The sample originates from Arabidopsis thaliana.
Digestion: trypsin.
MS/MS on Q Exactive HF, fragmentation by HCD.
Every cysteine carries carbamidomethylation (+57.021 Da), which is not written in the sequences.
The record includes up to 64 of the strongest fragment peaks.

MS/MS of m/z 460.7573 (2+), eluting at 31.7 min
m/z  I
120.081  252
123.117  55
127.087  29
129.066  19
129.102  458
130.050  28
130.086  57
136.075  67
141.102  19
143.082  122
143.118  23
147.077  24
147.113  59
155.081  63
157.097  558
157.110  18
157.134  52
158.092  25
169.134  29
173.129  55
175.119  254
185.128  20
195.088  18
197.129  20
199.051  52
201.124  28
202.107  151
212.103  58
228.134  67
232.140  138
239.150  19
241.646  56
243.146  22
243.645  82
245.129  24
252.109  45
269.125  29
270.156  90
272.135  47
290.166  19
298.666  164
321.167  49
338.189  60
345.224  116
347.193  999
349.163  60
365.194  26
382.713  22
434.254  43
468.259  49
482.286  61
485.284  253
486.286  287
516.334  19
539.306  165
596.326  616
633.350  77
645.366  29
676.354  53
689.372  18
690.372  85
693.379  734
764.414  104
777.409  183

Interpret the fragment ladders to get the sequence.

The precursor, m/z 460.7573 with charge state 2+, has neutral mass 919.500 Da.

The y series is read from the C-terminus and starts from water plus a proton (19.018):
y1 175.119: +156.101 = R
y2 232.140: +57.021 = G
y3 345.224: +113.084 = L/I
y4 482.286: +137.062 = H
y5 539.306: +57.020 = G
y6 596.326: +57.020 = G
y7 693.379: +97.053 = P
y8 764.414: +71.035 = A
Final y -> MH+: 156.09 = maybe R, or G + V; order not shown

b series (read from the N-terminus; start 1.007, a proton):
b ion 157.097: +156.090 = maybe R, or G + V; order not shown
b ion 228.134: +71.037 = A
b ion 689.372: +461.238 = an unresolved gap
MH+ minus water minus the last b ion: 213.12 = maybe G + R, or N + V; order not shown

So far the sequence reads (156.090 Da)APGGHLGR, with masses in place of the unread parts. Any L could be I.

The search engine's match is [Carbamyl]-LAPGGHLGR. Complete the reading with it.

- [Carbamyl]-L: calculated 156.090, observed 156.090
Its calculated mass is 919.499 Da, and the precursor gives 919.500.

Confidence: 0.85
Fragment matches: {"internal-PG-CO": 127.087, "a1+": 129.102, "internal-PG": 155.081, "b1+": 157.097, "y1-H2O+": 157.110, "y1-NH3+": 158.092, "y1+": 175.119, "internal-GH": 195.088, "internal-PGG": 212.103, "b2+": 228.134, "y2+": 232.140, "y4++": 241.646, "internal-GGH": 252.109, "y5++": 270.156, "y6++": 298.666, "y3+": 345.224, "y7++": 347.193, "internal-PGGH": 349.163, "internal-GGHL": 365.194, "y8++": 382.713, "y4+": 482.286, "y5+": 539.306, "y6+": 596.326, "y7-NH3+": 676.354, "b7+": 689.372, "y7+": 693.379, "y8+": 764.414}